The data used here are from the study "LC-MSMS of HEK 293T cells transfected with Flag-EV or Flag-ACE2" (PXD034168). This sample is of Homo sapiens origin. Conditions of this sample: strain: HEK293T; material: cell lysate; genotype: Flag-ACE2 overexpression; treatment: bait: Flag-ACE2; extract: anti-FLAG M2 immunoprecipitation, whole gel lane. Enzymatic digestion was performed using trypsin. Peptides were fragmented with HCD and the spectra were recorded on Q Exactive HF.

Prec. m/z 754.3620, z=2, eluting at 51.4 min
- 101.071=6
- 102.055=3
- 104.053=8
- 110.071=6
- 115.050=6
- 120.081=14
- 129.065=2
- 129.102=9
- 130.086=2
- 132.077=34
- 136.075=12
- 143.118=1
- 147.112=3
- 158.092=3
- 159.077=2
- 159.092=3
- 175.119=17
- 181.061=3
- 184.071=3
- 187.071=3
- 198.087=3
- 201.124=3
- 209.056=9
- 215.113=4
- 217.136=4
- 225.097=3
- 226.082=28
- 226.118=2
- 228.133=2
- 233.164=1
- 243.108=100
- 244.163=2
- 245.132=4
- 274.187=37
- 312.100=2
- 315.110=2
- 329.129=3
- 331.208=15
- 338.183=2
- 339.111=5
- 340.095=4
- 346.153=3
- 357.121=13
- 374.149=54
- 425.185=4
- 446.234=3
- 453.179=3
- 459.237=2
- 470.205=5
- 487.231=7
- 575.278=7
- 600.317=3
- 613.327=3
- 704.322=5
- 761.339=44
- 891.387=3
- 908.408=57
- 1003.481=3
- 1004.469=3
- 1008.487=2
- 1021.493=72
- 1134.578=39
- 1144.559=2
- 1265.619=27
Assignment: NQMILFGEED(cam)VR
Reliability: moderate
Precursor neutral mass: 1506.709 Da
Explained peaks: y1 = 175.12; y2 = 274.19; y3 = 446.23; y4 = 575.28; y5 = 704.32; y6 = 761.34; y7 = 908.41; y8 = 1021.49; y9 = 1134.58; y10 = 1265.62; b2 = 243.11; b3 = 374.15; b4 = 487.23; b5 = 600.32; y1-NH3 = 158.09; y7-NH3 = 891.39; y8-H2O = 1003.48; y8-NH3 = 1004.47; b2-H2O = 225.10; b2-NH3 = 226.08; b3-NH3 = 357.12; b4-NH3 = 470.21; a2 = 215.11; a3 = 346.15; a4 = 459.24; internal-GE-CO = 159.08; internal-GE = 187.07; internal-MI-CO = 217.14; internal-MI = 245.13; imm(Q) = 101.07; imm(E) = 102.06; imm(M) = 104.05; imm(F) = 120.08